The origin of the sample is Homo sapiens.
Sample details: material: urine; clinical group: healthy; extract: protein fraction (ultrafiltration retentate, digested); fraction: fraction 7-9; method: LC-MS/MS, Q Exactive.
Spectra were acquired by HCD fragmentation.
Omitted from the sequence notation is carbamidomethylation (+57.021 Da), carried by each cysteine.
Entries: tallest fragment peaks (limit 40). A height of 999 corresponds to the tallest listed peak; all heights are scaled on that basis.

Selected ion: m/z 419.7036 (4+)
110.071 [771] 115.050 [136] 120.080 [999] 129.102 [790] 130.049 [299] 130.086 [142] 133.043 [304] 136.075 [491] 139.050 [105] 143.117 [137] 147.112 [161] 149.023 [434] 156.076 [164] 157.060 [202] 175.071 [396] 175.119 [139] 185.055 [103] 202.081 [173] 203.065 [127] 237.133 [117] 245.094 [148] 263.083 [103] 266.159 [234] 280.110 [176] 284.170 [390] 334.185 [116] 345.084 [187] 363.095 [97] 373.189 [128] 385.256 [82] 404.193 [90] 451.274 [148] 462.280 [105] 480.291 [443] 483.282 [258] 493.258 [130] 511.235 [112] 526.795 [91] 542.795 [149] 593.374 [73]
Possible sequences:
1. DSCFNSPM[+15.9949]KLPVHK (99%)
Mods: oxidation on M8; Chemical formula: C72H114N20O22S2; Measured neutral mass: 1674.785 Da
Fragment ions:
120.080  imm(F)
129.102  y1-H2O
110.071  imm(H)
480.291  y4
175.071  a2
284.170  y2
133.043  imm(C(cam))
483.282  y8^2
266.159  y2-H2O
345.084  b3-H2O
202.081  int. NS
147.112  y1
245.094  int. PM[+15.9949]
130.086  y1-NH3
373.189  int. PM[+15.9949]K
203.065  b2
237.133  int. VH
334.185  int. PVH
462.280  y4-H2O
185.055  b2-H2O
363.095  b3
526.795  y9^2
593.374  y5